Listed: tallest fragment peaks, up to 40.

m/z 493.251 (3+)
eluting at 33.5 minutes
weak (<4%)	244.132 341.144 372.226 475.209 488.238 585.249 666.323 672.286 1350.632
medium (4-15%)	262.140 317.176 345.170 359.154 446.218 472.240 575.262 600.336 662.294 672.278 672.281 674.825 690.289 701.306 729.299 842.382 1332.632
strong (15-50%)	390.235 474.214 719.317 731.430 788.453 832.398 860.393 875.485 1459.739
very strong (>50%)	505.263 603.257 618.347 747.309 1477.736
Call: RGMEESGLIDKDK [99%]
Modified residues: none; Theoretical neutral mass: 1476.7242 Da; Bond coverage: 10 of 12; Protein match: Internal (Core) protein (A0A6M4B765)
Ion assignments: 747.309 [b7]; 1477.736 [precursor]; 618.347 [y5]; 505.263 [y4]; 603.257 [b5]; 474.214 [b4]; 788.453 [y7]; 860.393 [b8]; 875.485 [y8]; 731.430 [y6]; 390.235 [y3]; 719.317 [a7]; 832.398 [a8]; 729.299 [b7-H2O]; 575.262 [a5]; 446.218 [a4]; 345.170 [b3]; 690.289 [b6]; 472.240 [internal IDKD]; 662.294 [a6]; 600.336 [y5-H2O]; 672.278 [b6-H2O]; 359.154 [internal DKD]; 842.382 [b8-H2O]; 317.176 [a3]; 262.140 [y2]; 585.249 [b5-H2O]; 666.323 [b12^2]; 372.226 [y3-H2O]; 488.238 [y4-NH3]; 244.132 [y2-H2O]

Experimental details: Digestion enzyme: trypsin. The mass spectrometer was timsTOF HT.